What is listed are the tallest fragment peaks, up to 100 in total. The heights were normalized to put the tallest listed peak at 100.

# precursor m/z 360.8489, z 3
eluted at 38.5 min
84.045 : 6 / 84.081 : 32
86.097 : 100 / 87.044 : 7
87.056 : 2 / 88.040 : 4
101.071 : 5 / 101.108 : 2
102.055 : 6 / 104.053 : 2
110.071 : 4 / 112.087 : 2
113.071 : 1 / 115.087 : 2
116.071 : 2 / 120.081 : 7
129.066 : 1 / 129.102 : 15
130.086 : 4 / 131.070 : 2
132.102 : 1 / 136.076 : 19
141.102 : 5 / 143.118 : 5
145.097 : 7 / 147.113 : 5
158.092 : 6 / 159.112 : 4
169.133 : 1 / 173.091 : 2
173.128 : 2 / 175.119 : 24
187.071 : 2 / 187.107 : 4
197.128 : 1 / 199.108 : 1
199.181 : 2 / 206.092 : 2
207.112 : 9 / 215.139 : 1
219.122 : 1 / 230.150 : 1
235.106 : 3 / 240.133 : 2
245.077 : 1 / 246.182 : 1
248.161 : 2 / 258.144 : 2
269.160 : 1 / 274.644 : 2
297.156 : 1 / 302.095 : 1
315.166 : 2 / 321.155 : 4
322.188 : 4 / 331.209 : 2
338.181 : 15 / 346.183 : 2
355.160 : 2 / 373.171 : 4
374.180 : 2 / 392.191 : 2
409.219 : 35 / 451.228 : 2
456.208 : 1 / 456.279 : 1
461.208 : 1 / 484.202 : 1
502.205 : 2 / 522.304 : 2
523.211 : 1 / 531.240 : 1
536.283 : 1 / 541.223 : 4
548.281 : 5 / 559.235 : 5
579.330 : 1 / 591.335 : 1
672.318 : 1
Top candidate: KEDEGIAYR (confidence 0.99)
Theoretical neutral mass: 1079.5247 Da
Backbone bonds with an ion: 7 of 8
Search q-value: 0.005
Precursor neutral mass: 1079.525 Da
Peak identities: 175.119 is y1; 338.181 is y2; 409.219 is y3; 522.304 is y4; 579.330 is y5; 258.144 is b2; 373.171 is b3; 559.235 is b5; 672.318 is b6; 158.092 is y1-NH3; 321.155 is y2-NH3; 392.191 is y3-NH3; 240.133 is b2-H2O; 355.160 is b3-H2O; 484.202 is b4-H2O; 541.223 is b5-H2O; 101.108 is a1; 230.150 is a2; 531.240 is a5; 187.071 is internal EG; 207.112 is internal AY-CO; 235.106 is internal AY; 245.077 is internal ED; 302.095 is internal DEG; 84.045 is E-H2O immonium; 84.081 is K-NH3 immonium; 86.097 is L/I immonium; 88.040 is D immonium; 102.055 is E immonium; 112.087 is R-NH3 immonium; 136.076 is Y immonium

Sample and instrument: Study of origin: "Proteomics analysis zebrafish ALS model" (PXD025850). Sample organism: Danio rerio. Sample conditions: material: whole larvae; time: 6 days post fertilization. Cleavage enzyme: trypsin. Data acquired on Q Exactive.